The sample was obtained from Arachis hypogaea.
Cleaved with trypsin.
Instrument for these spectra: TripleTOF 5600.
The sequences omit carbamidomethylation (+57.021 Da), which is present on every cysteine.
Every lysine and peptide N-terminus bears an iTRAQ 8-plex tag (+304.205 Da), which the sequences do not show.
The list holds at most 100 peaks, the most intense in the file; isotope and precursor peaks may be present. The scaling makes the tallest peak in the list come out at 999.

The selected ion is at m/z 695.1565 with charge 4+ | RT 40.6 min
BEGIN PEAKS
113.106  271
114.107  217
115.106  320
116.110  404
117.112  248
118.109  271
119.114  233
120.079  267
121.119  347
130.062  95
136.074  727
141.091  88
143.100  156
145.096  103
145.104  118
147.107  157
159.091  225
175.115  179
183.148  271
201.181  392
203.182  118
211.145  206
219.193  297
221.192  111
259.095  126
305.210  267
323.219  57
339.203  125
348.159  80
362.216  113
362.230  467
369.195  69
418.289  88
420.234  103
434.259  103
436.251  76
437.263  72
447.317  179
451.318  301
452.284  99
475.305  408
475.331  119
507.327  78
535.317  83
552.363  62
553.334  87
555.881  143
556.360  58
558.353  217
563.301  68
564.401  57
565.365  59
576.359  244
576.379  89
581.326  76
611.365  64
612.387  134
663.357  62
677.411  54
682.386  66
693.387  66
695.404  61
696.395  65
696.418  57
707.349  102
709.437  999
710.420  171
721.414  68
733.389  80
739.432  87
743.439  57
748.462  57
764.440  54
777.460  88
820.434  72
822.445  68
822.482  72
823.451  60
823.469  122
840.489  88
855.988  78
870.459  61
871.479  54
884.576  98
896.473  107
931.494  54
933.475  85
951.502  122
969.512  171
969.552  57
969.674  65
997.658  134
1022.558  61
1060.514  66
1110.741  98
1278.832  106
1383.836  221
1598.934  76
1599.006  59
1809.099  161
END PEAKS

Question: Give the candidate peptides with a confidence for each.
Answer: GITYTEPLLTGWKPPLQVR
Assignment confidence: secure

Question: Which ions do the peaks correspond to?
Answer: 612.387 -> y5, 709.437 -> y6, 743.439 -> y10²⁺, 1809.099 -> y13, 362.230 -> b1, 576.359 -> b3, 739.432 -> b4, 840.489 -> b5, 969.512 -> b6, 558.353 -> b3-H2O, 721.414 -> b4-H2O, 822.482 -> b5-H2O, 951.502 -> b6-H2O, 447.317 -> a2, 339.203 -> int PLQ, 777.460 -> int TGWK, 136.074 -> imm Y, 159.091 -> imm W, 305.210 -> cleaved tag, 113.106 -> reporter ion, 114.107 -> reporter ion, 115.106 -> reporter ion, 116.110 -> reporter ion, 117.112 -> reporter ion, 118.109 -> reporter ion, 119.114 -> reporter ion, 121.119 -> reporter ion

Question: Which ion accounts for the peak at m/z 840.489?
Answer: Identity of m/z 840.489: b5 - the first 5 residues (GITYT), charge 1+.

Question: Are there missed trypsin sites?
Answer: No, none.

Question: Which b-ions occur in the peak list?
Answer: b1, b3, b4, b5 and b6.